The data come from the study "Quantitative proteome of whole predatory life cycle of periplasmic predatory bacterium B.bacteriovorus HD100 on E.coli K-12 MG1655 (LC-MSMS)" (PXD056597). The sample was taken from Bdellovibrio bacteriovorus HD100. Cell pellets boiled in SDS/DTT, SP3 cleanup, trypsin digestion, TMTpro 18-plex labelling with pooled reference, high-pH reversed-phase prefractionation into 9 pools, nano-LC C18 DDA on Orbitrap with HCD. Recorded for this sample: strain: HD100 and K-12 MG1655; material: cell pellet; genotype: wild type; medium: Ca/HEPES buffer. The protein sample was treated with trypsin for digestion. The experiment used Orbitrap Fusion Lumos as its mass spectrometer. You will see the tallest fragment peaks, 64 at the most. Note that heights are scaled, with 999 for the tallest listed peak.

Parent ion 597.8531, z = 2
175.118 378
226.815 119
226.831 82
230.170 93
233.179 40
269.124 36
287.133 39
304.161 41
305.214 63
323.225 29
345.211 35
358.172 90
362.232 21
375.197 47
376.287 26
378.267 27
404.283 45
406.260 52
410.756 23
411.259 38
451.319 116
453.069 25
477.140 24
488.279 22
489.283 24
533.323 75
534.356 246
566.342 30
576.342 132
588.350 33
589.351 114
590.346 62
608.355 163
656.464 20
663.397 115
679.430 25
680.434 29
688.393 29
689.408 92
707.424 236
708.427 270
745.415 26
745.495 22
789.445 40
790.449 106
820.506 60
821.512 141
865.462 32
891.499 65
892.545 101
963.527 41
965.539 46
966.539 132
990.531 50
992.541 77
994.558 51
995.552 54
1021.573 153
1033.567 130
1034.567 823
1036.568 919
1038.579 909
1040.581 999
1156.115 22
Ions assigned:
- 175.118: y1 +R
- 304.161: y2 +E
- 375.197: y3 +A
- 488.279: y4 +I
- 688.393: y6 +TV
- 789.445: y7 +T
- 406.260: b1 +(+304.21)-T
- 608.355: b3 +TT
- 707.424: b4 +V
- 820.506: b5 +I
- 287.133: y2-17
- 358.172: y3-17
- 590.346: b3-18
- 689.408: b4-18
- 378.267: a1
- 679.430: a4
- 305.214: tag ion
What it could be:
- (+304.21)-TTTVIAER: 99%
PTMs: a TMTpro tag on the N-terminus
Molecular formula: C45[13C]7H92N12[15N]2O17
Intensity explained: 18%
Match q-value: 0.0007
Source protein: Enoyl-CoA hydratase/isomerase family protein (Bd3579, Q6MHG6)
Species: Bdellovibrio bacteriovorus
Measured neutral mass: 1193.692 Da
Stretches of unproven order: none